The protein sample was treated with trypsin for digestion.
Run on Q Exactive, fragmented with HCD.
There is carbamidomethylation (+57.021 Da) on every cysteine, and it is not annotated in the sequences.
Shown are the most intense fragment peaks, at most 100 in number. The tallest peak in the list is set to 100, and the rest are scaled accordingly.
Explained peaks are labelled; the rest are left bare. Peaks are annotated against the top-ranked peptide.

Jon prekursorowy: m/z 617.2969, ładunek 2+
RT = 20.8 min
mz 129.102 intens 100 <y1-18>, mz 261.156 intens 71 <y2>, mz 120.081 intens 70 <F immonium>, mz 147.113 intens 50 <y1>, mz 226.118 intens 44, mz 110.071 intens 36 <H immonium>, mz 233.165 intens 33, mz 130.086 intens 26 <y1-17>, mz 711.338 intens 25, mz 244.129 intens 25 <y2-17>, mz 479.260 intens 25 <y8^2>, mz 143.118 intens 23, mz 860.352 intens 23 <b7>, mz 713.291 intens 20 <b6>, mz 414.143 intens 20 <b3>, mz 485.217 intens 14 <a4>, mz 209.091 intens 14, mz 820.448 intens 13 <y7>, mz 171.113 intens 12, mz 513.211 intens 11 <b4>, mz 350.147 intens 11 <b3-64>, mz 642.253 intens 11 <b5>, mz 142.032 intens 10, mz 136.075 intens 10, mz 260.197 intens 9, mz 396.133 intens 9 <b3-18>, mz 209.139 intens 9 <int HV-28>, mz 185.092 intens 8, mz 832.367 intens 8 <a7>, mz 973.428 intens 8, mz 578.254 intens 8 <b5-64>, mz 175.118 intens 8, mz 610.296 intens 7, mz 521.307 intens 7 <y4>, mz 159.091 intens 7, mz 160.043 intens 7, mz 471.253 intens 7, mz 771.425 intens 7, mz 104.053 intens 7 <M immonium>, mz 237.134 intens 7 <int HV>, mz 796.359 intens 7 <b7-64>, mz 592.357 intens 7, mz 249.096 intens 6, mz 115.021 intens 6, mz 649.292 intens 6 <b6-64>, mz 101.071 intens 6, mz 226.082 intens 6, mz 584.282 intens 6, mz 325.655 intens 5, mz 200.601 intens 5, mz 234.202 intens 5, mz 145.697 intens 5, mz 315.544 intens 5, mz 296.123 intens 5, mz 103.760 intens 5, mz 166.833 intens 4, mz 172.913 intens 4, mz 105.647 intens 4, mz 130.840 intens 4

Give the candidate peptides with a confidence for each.
M[Oxidation]EHVEAFINK - highly likely

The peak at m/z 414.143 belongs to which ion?
m/z: 414.143 | Ion: b3 | Description: the first 3 residues (MEH), charge 1+